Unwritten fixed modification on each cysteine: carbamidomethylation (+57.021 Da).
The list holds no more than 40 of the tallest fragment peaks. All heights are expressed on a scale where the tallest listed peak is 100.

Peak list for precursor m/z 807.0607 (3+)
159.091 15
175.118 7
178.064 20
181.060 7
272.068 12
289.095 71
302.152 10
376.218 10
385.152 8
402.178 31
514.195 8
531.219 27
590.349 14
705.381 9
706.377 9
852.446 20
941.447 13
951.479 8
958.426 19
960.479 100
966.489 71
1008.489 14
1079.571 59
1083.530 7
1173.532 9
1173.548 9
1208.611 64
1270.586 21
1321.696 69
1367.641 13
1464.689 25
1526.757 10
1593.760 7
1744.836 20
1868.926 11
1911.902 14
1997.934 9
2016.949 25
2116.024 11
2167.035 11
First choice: K(+27.99)IQCVDGEWTTLPTCVEQVK (weak, 40%)
Neutral mass: 2418.160 Da
Peak labels: {"159.091": "immonium W", "958.426": "b8", "960.479": "y8", "1744.836": "y15-H2O"}

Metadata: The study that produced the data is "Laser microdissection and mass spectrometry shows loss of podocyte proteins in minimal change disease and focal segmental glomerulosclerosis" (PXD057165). The sample is from Homo sapiens. Recorded for this sample: material: kidney glomeruli (laser-microdissected, FFPE biopsy); clinical group: membranous nephropathy. The digestion used trypsin. Instrument | Q Exactive.